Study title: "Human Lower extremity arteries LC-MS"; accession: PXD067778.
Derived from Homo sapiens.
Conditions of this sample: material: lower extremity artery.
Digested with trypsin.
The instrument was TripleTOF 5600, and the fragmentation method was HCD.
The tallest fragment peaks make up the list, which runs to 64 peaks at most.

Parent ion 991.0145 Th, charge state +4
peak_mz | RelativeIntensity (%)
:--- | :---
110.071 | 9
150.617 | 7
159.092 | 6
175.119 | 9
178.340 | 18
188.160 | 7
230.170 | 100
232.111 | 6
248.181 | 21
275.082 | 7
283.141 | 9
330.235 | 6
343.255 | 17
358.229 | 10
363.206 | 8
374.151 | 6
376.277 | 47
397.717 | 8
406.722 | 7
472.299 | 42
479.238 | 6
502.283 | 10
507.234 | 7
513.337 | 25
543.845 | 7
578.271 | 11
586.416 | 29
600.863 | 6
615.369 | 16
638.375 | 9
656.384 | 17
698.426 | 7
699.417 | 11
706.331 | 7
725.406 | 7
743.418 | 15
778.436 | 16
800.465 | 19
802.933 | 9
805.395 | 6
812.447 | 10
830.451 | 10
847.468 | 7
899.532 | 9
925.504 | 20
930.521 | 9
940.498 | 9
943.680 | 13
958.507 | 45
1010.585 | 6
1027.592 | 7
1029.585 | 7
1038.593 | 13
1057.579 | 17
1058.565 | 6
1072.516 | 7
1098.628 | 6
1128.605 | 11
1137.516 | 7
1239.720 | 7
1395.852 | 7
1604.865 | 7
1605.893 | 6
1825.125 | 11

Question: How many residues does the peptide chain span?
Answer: Residues: 32.

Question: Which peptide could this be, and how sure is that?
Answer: (tmt)-IEPSSSQVAEGQTLDLNC(cam)VVPGQSHAQVTWHK(tmt) (prob. 0.99)

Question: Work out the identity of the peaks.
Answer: H immonium 110.071, W immonium 159.092, whole tag 230.170, int NC(cam) 275.082, int PGQ 283.141, b1+ 343.255, int NC(cam)V 374.151, y1+ 376.277, b2+ 472.299, int PGQSH 507.234, y2+ 513.337, int PGQSHA 578.271, b4-H2O+ 638.375, b4+ 656.384, y3+ 699.417, b5-H2O+ 725.406, b5+ 743.418, y4+ 800.465, y12++ 802.933, b6+ 830.451, y5+ 899.532, b7-H2O+ 940.498, b7+ 958.507, y6+ 1027.592, a8+ 1029.585, b8+ 1057.579, y7+ 1098.628, b9+ 1128.605, y12+ 1604.865

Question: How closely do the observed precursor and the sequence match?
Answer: Using the theoretical m/z of 991.0124, one obtains an error of +2.1 ppm.